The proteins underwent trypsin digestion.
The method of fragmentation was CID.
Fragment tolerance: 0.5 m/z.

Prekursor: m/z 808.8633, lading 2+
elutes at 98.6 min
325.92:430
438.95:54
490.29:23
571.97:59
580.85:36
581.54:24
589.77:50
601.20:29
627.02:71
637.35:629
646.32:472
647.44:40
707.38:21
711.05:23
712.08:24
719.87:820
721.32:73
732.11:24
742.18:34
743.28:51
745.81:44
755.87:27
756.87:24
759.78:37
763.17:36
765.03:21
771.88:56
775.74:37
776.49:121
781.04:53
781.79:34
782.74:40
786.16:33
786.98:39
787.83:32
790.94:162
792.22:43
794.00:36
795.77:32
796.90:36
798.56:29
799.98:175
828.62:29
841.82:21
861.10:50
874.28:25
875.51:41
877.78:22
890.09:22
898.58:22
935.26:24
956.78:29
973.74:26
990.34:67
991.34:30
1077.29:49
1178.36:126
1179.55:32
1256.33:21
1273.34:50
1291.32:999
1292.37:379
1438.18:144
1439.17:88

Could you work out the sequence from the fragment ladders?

Precursor record: m/z 808.8633 | charge 2+ | neutral mass 1615.712 Da.

Reading from the C-terminal end, the y series starts at water plus a proton (19.018):
y2 325.92: +306.90 = maybe C(+57.02) + F, or C(+57.02) + M(+15.99); order not shown
y3 438.95: +113.03 = L/I
y5 627.02: +188.07 = maybe G + M, or S + T; order not shown
y? 1256.33: +629.31 = an unread stretch
The whole peptide (MH+) lies 360.39 above the last y ion, matching M with the terminal +229.16

Take a proton (1.007) as the start and read the b series from the N-terminus:
b? 732.11: +731.10 = an unread stretch
b? 861.10: +128.99 = E
b? 990.34: +129.24 = E
b? 1077.29: +86.95 = S
b? 1178.36: +101.07 = T
b? 1291.32: +112.96 = L/I
b? 1438.18: +146.86 = F
From the final b ion to the full peptide (MH+, water subtracted): 160.53 = C(+57.02)

Across the two ladders, b 732.11 to the complement of y 1256.33: 370.71 = an unread stretch

Sequence with mass gaps: (+229.16)-M<gap 370.71>EESTLFC(+57.02). L = Leu or Ile.

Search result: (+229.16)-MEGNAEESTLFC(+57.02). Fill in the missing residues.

EGNA accounts for the 370.71 gap (calc. 371.144).
Whole peptide: calculated 1615.706 Da, measured 1615.712.

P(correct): 99%
Assignments:
325.92  y2
438.95  y3
627.02  y5
1256.33  y11
732.11  b5
861.10  b6
990.34  b7
1077.29  b8
1178.36  b9
1291.32  b10
1438.18  b11
1273.34  b10-H2O
799.98  prec-H2O^2
991.34  b7 iso1
1179.55  b9 iso1
1292.37  b10 iso1
1439.17  b11 iso1